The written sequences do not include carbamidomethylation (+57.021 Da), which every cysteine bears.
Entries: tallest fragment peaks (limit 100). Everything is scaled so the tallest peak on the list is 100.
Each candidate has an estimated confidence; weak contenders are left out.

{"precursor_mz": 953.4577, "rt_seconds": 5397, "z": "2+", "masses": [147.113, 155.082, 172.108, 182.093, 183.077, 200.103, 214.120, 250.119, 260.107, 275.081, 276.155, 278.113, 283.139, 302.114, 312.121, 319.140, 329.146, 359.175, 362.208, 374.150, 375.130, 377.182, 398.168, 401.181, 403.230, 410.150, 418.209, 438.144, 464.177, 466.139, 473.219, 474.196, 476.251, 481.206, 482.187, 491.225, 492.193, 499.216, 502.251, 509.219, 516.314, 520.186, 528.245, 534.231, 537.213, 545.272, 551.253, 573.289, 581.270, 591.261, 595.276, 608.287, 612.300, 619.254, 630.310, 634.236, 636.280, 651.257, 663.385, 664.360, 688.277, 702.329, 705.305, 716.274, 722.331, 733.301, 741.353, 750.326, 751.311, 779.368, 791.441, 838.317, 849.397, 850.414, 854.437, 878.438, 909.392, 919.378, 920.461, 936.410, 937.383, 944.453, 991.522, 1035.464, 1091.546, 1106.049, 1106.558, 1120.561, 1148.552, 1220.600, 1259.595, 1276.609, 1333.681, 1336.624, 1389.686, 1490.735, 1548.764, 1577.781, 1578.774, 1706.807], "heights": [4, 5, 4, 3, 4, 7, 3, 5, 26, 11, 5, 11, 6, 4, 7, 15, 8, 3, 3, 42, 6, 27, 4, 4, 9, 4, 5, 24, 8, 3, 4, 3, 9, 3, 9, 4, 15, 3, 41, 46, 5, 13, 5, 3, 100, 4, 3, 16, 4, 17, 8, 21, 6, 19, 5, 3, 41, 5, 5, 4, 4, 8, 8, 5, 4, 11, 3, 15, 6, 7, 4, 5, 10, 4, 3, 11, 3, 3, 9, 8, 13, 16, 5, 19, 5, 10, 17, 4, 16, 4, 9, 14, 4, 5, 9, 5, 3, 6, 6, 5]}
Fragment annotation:
147.113  y1 +K
276.155  y2 +E
502.251  y4 +PE
573.289  y5 +A
702.329  y6 +E
849.397  y7 +F
1035.464  y9 +DA
1148.552  y10 +L
1276.609  y11 +Q
1389.686  y12 +L
1490.735  y13 +T
1577.781  y14 +S
1706.807  y15 +E
200.103  b2 +QA
329.146  b3 +E
630.310  b6 +STL
182.093  b2-H2O
183.077  b2-NH3
312.121  b3-NH3
398.168  b4-H2O
499.216  b5-H2O
612.300  b6-H2O
172.108  a2
944.453  precursor-H2O^2
1578.774  y14+i
Call: QAESTLQLDAFEAPEEK (99%)
Modified residues: none
Elemental formula: C82H128N20O32
Monoisotopic mass: 1904.9004 Da
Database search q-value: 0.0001
Species: Saccharomyces cerevisiae
Observed mass: 1904.901 Da

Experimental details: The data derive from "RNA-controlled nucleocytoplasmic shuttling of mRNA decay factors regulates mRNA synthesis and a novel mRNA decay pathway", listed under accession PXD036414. Sampled organism(s): Saccharomyces cerevisiae. Proteins were digested with trypsin. MS instrument: Q Exactive | fragmentation: HCD.